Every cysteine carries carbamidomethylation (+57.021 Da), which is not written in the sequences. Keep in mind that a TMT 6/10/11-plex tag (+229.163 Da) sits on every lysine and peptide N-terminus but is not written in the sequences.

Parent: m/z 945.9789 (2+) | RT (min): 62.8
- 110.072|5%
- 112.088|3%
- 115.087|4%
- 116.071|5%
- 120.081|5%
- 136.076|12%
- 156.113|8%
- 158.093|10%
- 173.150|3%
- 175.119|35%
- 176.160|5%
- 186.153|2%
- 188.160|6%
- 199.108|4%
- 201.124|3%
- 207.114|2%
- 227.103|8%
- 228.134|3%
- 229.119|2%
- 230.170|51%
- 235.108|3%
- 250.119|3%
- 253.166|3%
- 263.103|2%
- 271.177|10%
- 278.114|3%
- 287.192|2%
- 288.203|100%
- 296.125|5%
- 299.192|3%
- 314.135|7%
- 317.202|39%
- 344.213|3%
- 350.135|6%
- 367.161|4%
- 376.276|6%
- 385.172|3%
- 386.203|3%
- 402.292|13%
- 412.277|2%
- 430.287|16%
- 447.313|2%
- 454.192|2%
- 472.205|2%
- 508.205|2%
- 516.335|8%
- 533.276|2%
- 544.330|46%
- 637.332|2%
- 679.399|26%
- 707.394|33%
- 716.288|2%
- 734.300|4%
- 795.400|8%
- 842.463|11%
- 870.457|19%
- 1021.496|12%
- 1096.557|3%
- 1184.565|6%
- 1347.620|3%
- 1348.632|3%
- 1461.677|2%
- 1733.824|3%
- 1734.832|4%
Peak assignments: 112.088 -> Imm-R-NH3 | 120.081 -> Imm-F | 136.076 -> Imm-Y | 158.093 -> y1-NH3 | 175.119 -> y1 | 199.108 -> PE-CO internal | 201.124 -> DL-CO internal | 207.114 -> SF-CO internal | 227.103 -> PE internal | 228.134 -> IN internal | 229.119 -> DL internal | 230.170 -> cleaved tag | 235.108 -> SF internal | 250.119 -> NY-CO internal | 263.103 -> FD internal | 271.177 -> y2-NH3 | 278.114 -> NY internal | 288.203 -> y2 | 296.125 -> PES-H2O internal | 314.135 -> PES internal | 317.202 -> b1 | 350.135 -> SFD internal | 385.172 -> PESA internal | 386.203 -> y3-NH3 | 402.292 -> a2 | 412.277 -> b2-H2O | 430.287 -> b2 | 472.205 -> PESAS internal | 516.335 -> a3 | 533.276 -> y4-NH3 | 544.330 -> b3 | 637.332 -> y5 | 679.399 -> a4 | 707.394 -> b4 | 795.400 -> y7 | 842.463 -> a5 | 870.457 -> b5 | 1021.496 -> y9 | 1096.557 -> b7 | 1184.565 -> y10 | 1347.620 -> y11 | 1348.632 -> y11 M+1 | 1461.677 -> y12
Leading candidate: SINYYPESASFDLR
Estimated confidence: near certain
Formula: C83[13C]4H128N19[15N]O27; Theoretical neutral mass: 1889.9362 Da; Error: +3.7 ppm; Intensity explained: 87%; Bonds covered: 9 of 13; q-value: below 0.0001; From protein: Protein ATP1B4 (Atp1b4, Q99ME6); Residues: 280-293; Order taken from the database: P6-E7, S8-A9, S10-D12

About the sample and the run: This sample is of Mus musculus origin. The sample: material: skeletal muscle. Proteolysis was carried out with trypsin. MS/MS acquired on Q Exactive HF.